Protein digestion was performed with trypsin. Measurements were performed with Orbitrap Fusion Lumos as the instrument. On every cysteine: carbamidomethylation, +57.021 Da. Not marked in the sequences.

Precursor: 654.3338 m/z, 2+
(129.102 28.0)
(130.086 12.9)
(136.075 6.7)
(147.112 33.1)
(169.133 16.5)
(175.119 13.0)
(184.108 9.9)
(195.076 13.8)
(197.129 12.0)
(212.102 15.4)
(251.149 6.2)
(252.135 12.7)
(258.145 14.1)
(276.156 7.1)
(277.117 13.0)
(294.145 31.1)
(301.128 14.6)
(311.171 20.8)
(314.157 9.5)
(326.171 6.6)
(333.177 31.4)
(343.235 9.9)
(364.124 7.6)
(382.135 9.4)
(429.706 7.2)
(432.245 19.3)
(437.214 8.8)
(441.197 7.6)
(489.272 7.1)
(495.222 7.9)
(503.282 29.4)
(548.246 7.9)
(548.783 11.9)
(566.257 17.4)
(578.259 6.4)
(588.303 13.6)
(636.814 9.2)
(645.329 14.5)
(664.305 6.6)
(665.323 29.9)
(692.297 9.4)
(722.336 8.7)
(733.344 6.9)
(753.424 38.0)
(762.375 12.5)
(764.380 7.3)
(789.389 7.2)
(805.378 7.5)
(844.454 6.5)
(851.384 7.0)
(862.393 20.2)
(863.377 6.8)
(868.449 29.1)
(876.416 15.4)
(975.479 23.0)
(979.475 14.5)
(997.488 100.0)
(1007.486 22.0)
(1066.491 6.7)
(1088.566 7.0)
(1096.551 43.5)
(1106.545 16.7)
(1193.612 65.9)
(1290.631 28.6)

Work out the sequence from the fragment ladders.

With m/z 654.3338 and charge 2+, the precursor has a neutral mass of 1306.653 Da.

y ions in order from the C-terminus, measured from water plus a proton (19.018):
y1 147.112: +128.094 = K
y2 276.156: +129.044 = E
y3 333.177: +57.021 = G
y4 432.245: +99.068 = V
y5 503.282: +71.037 = A
y7 753.424: +250.142 = a gap that could be H + L/I
y8 868.449: +115.025 = D
y9 997.488: +129.039 = E
y10 1096.551: +99.063 = V
y11 1193.612: +97.061 = P
Remainder from the last y ion to MH+: 114.05 = N

Beginning at a proton (1.007), read the b ions from the N-terminus:
b2 212.102: +211.095 = a gap that could be N + P
b3 311.171: +99.069 = V
b ion 692.297: +381.126 = a gap of unknown composition
b ion 805.378: +113.081 = L/I
b ion 876.416: +71.038 = A
b ion 975.479: +99.063 = V
Last b ion to MH+ minus water: 314.17 = a gap that could be K + W

Between the cleavages of b 692.297 and y 753.424, by the precursor mass: 137.05 = H

Matched to NPVEDHLAVGEK, 1306.652 Da calc. Note that the steps do not separate L from I.

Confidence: 0.99
Assignments: y1 at 147.11 | y2 at 276.16 | y3 at 333.18 | y4 at 432.25 | y5 at 503.28 | y7 at 753.42 | y8 at 868.45 | y9 at 997.49 | y10 at 1096.55 | y10^2 at 548.78 | y11 at 1193.61 | b2 at 212.10 | b3 at 311.17 | b6 at 692.30 | b7 at 805.38 | b8 at 876.42 | b9 at 975.48 | y1-H2O at 129.10 | y1-NH3 at 130.09 | y2-H2O at 258.15 | y9-H2O at 979.48 | y11-H2O^2 at 588.30 | b2-NH3 at 195.08 | b3-NH3 at 294.15 | b8-H2O^2 at 429.71 | a2 at 184.11 | a6 at 664.31 | precursor-H2O^2 at 645.33 | int(PV-CO) at 169.13 | int(PV) at 197.13 | int(HL) at 251.15 | int(PVE) at 326.17 | int(EDH-H2O) at 364.12 | int(EDH) at 382.14 | int(DHLA) at 437.21 | int(PVED) at 441.20 | int(PVEDH) at 578.26